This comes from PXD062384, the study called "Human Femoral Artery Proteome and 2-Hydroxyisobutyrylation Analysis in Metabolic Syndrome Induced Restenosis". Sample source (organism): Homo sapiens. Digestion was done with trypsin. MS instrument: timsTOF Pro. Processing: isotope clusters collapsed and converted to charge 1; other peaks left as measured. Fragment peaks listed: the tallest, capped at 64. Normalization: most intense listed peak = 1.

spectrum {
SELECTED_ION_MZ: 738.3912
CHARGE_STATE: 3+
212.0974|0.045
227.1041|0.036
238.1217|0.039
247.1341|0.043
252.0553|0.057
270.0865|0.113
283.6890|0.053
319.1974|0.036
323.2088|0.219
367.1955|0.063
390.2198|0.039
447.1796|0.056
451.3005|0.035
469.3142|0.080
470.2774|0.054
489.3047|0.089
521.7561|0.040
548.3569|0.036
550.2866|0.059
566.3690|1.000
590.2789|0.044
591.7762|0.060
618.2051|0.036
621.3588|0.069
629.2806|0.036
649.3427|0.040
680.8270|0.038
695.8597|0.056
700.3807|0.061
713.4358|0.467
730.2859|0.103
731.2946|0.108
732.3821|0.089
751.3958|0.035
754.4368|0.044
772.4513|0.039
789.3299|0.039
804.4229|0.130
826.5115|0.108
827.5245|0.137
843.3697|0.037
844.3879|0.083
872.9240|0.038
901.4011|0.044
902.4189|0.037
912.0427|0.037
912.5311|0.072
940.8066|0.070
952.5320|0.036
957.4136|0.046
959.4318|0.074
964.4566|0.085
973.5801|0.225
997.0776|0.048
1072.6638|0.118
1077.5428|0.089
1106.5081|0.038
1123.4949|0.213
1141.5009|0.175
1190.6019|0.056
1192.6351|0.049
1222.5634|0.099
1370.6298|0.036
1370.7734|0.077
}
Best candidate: C(cys)PAPELLGGPSVFLFPPKPK 0.80
Measured neutral mass: 2212.152 Da
Matched peaks: 566.3690 = y5; 713.4358 = y6; 973.5801 = y8; 323.2088 = internal PPK; 1123.4949 = b11-H2O; 1141.5009 = b11; 1072.6638 = y9; 826.5115 = y7; 730.2859 = b6; 1222.5634 = b12-H2O; 732.3821 = p-H2O^3+; 469.3142 = y4; 1370.7734 = y13; 621.3588 = internal PAPELL; 470.2774 = internal FPPK; 283.6890 = y5^2+; 957.4136 = b9; 843.3697 = b7; 912.0427 = y17^2+; 227.1041 = internal PE; 451.3005 = y4-H2O